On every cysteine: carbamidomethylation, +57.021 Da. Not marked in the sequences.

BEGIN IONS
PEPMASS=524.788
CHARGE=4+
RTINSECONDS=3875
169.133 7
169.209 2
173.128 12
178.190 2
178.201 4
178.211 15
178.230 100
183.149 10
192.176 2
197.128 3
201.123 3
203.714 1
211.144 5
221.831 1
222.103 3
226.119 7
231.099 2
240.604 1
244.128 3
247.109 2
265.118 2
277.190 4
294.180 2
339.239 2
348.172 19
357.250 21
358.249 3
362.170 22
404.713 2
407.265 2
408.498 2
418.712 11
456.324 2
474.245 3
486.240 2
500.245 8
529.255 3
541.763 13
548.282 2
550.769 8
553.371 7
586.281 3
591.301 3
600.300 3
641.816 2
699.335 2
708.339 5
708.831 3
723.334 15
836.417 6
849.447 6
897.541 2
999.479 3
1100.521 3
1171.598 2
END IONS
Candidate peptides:
1. DRQWHLYTVTDKPVPIK - high
Mods: none
Chemical formula: C97H150N26O26
Theoretical neutral mass: 2095.1215 Da
Share of listed intensity explained: 38%
Cleavages seen: 9 of 16
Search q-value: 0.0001
Neutral mass: 2095.123 Da
Assignments:
  362.170 b5++
  357.250 y3
  723.334 b5
  541.763 b8-H2O++
  418.712 b6++
  500.245 b7++
  550.769 b8++
  553.371 y5
  836.417 b6
  708.339 b11++
  277.190 y5++
  600.300 b9++
  591.301 b9-H2O++
  999.479 b7
  1100.521 b8
  339.239 y3-H2O
  294.180 int. PVP
  641.816 b10-H2O++
  407.265 int. PVPI
  897.541 y8
  456.324 y4
  699.335 b11-H2O++

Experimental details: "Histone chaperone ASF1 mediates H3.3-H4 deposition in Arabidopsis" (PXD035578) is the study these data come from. Species: Arabidopsis thaliana. The study asks whether the Arabidopsis histone chaperone ASF1 works with the HIRA (H3.3) or CAF-1 (H3.1) deposition pathway. Immunoprecipitation-mass spectrometry of tagged ASF1A and ASF1B from inflorescences identified interacting proteins, alongside genetic, chromatin and transcriptomic analyses of asf1 mutants. Sample details: strain: Col-0; method: IP-MS, 140 min gradient, Orbitrap. For digestion, trypsin was used. Fragmentation | HCD.